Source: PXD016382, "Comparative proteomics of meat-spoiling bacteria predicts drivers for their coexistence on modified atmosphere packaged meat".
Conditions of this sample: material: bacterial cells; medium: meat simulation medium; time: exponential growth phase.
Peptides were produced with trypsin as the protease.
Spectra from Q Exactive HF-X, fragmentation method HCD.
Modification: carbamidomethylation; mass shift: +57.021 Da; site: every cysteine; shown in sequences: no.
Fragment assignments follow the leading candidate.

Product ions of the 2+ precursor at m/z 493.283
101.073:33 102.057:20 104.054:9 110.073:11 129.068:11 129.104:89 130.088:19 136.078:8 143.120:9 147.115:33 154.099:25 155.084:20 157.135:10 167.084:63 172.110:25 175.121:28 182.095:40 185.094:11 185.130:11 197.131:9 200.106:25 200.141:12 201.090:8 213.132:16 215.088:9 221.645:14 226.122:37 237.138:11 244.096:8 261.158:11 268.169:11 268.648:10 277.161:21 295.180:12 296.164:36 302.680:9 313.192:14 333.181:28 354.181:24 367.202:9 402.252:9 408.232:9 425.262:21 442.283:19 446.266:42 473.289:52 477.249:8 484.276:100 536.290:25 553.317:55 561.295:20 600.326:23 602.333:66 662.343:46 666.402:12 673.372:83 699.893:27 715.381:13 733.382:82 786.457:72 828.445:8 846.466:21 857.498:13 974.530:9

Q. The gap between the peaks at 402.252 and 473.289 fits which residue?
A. A gap of 71.037 fits alanine (A), residue mass 71.037.

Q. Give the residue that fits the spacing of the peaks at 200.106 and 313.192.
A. The gap is 113.086, which matches leucine or isoleucine (L/I), residue mass 113.084.

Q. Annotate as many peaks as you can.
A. y1 +R (175.12) | y3 +NL (402.25) | y4 +A (473.29) | y5 +E (602.33) | y6 +A (673.37) | y7 +L (786.46) | y8 +A (857.50) | b2 +QA (200.11) | b3 +L (313.19) | b2-18 (182.10) | b3-18 (295.18) | b3-17 (296.16) | b4-17 (367.20) | a1 (101.07) | a2 (172.11) | precursor-18^2+ (484.28) | imm(E) (102.06)

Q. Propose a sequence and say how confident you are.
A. QALAEANLR (99%)

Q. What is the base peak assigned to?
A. That peak, m/z 484.276, is precursor-18^2+: the whole peptide after loss of water.

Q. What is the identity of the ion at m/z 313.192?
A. m/z: 313.192 | Ion: b3 | Description: the first 3 residues (QAL), charge 1+

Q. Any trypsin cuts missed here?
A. There are none.